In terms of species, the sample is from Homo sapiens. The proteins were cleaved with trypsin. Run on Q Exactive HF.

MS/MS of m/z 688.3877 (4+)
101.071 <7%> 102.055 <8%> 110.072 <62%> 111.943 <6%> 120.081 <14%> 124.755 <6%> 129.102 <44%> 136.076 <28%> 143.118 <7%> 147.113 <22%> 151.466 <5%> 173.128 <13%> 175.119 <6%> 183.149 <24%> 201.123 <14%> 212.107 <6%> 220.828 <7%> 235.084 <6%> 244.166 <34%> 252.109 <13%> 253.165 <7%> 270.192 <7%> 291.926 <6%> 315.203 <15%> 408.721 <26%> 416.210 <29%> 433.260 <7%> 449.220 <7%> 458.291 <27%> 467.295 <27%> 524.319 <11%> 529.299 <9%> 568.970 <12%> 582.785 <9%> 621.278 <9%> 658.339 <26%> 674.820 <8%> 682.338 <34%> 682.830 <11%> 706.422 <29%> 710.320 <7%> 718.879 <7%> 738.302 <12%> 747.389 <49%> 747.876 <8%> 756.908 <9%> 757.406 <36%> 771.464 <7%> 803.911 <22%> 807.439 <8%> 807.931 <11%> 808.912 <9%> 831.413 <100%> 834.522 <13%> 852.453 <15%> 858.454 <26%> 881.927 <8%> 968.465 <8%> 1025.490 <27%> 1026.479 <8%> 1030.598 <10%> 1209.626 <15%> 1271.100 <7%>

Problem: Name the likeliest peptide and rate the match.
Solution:
#1 LRLPPEKVNPLGGAVALGHPLGC(+57.02)TGAR 99%

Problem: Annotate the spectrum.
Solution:
175.12 → y1
621.28 → y6
831.41 → y8
416.21 → y8 2+
968.47 → y9
1025.49 → y10
1209.63 → y12
718.88 → y15 2+
747.39 → y16 2+
852.45 → y18 2+
270.19 → b2
706.42 → b6
834.52 → b7
467.30 → b8 2+
524.32 → b9 2+
771.46 → b15 2+
253.17 → b2-NH3
458.29 → b8-H2O 2+
1030.60 → b9-NH3
102.06 → imm E
110.07 → imm H